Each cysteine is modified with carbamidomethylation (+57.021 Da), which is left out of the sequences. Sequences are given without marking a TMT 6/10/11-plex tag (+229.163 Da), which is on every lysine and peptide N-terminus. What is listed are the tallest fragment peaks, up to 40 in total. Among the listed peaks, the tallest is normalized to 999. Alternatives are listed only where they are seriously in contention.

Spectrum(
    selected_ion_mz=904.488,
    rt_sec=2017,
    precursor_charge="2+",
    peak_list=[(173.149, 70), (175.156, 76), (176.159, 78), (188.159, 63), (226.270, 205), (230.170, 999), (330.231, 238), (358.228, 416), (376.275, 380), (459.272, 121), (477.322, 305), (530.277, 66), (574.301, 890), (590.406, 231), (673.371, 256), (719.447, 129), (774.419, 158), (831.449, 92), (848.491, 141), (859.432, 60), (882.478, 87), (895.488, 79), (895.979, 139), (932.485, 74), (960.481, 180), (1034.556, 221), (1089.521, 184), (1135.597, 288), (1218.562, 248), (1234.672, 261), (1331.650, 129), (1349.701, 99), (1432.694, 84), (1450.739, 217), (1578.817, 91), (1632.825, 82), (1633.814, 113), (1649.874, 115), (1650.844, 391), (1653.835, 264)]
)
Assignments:
376.275,y1
477.322,y2
590.406,y3
719.447,y4
848.491,y5
1034.556,y7
1135.597,y8
1234.672,y9
1349.701,y10
1450.739,y11
358.228,b1
459.272,b2
574.301,b3
673.371,b4
774.419,b5
960.481,b7
1089.521,b8
1218.562,b9
1331.650,b10
1432.694,b11
330.231,a1
932.485,a7
895.488,prec-H2O 2+
895.979,prec-NH3 2+
230.170,tag ion
Rank 1: QTDVTGEEELTK (99%)
Mods: only the fixed ones
Formula: C71[13C]8H132N16[15N]2O29
Monoisotopic mass: 1806.9617 Da
Share of listed intensity explained: 78%
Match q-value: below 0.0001
Source protein: Mediator of DNA damage checkpoint protein 1 (MDC1, Q14676)
Residues: 843-854
Taxon: Homo sapiens
Measured neutral mass: 1806.961 Da

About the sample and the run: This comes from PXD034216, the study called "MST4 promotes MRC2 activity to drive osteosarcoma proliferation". The sample was sourced from Homo sapiens. Sample conditions: strain: SaOS-2; material: osteosarcoma cells; tmt mix: MST4 overexpression and empty vector control, three replicates each. The proteins had been digested by trypsin. Precursors were fragmented using HCD; instrument: Orbitrap Fusion.